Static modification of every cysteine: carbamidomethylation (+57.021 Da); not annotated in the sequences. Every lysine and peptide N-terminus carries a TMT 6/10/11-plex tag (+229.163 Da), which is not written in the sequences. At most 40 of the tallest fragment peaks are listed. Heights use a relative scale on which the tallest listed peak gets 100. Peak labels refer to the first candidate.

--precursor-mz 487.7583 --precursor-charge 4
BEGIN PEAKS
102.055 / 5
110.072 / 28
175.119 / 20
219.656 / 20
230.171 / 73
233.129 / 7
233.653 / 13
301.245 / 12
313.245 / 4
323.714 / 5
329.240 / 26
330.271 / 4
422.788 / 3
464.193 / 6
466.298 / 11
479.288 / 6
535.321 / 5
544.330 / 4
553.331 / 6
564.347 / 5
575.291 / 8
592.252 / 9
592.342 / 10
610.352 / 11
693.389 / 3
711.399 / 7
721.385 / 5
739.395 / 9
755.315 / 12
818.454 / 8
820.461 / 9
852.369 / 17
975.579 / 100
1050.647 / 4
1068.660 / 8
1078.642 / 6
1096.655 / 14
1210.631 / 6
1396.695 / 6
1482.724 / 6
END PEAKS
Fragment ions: 175.119 (y1), 464.193 (y3), 592.252 (y4), 755.315 (y5), 852.369 (y6), 1482.724 (y10), 329.240 (b1), 466.298 (b2), 233.653 (b2++), 553.331 (b3), 610.352 (b4), 739.395 (b5), 1096.655 (b6), 535.321 (b3-H2O), 592.342 (b4-H2O), 721.385 (b5-H2O), 1078.642 (b6-H2O), 301.245 (a1), 711.399 (a5), 1068.660 (a6), 544.330 (internal-GEK), 102.055 (Imm-E), 110.072 (Imm-H), 230.171 (cleaved tag)
ID: VHSGEKPYQCER (secure)
Calculated mass: 1947.0038 Da; Share of listed intensity explained: 62%; Cleavages seen: 10 of 11; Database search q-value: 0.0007; From protein: Zinc finger protein 740 (ZNF740, Q8NDX6)

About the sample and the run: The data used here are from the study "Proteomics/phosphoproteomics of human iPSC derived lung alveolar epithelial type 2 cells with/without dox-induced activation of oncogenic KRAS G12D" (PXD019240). Sample: Homo sapiens. Digest: trypsin. MS/MS acquired on Q Exactive HF-X. Charge deconvolution was applied to those fragments whose charge was readable.